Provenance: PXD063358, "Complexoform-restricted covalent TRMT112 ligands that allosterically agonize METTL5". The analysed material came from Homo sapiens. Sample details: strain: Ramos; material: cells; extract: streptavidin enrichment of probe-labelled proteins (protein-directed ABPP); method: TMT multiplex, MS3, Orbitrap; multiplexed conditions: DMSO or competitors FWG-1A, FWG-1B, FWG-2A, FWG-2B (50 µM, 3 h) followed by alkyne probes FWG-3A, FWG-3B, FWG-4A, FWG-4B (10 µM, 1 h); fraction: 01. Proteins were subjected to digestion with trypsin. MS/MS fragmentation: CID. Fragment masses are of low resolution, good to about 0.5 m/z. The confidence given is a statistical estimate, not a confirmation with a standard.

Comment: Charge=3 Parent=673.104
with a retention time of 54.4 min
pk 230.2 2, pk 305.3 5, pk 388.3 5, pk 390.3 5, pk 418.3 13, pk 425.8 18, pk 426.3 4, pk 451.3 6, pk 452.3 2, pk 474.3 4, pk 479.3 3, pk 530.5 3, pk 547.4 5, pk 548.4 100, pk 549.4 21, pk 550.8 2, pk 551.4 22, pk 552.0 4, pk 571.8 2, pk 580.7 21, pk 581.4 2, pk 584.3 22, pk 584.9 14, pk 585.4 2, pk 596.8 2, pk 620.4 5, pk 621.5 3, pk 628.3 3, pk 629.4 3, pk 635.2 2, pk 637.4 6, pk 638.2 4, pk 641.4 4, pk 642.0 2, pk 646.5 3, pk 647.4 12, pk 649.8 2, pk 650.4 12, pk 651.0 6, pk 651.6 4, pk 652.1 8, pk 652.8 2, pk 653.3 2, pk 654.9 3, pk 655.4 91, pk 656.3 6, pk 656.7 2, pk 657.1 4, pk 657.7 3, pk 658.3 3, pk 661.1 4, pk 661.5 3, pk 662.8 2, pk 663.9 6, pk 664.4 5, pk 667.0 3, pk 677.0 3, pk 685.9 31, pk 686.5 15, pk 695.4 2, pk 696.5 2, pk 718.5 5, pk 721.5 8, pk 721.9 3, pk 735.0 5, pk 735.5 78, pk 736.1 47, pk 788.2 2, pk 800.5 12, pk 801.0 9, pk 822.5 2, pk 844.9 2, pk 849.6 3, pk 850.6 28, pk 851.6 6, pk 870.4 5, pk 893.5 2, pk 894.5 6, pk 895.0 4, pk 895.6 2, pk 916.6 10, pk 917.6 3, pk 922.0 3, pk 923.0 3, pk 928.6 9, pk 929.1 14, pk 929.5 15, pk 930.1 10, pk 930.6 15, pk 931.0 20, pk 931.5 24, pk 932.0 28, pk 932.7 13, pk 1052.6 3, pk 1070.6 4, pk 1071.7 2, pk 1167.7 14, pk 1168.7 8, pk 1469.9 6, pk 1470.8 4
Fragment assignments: 548.4 [y2], 735.5 [b9²⁺], 685.9 [b8²⁺], 850.6 [b2], 584.3 [y9²⁺], 551.4 [b5²⁺], 549.4 [y2 iso1], 425.8 [b2²⁺], 930.6 [b3-NH3], 1167.7 [y9], 418.3 [b1], 800.5 [y10²⁺], 650.4 [b7²⁺], 647.4 [y3], 916.6 [y6], 1168.7 [y9 iso1], 451.3 [y1], 1469.9 [b9], 851.6 [b2 iso1], 390.3 [a1], 718.5 [y4], 1070.6 [y8], 1470.8 [b9 iso1], 1052.6 [y8-H2O], 917.6 [y6 iso1], 452.3 [y1 iso1], 1071.7 [y8 iso1]
Leading candidate: (+304.21)-IK(+304.21)PPGPTAVPK(+304.21)
Probability correct: 0.99
Molecular formula: C76[13C]21H164N16[15N]6O22 | Intensity explained: 46% | Protein's organism: Homo sapiens | Observed mass: 2016.290 Da | Order taken from the database: P4-G5, P6-T7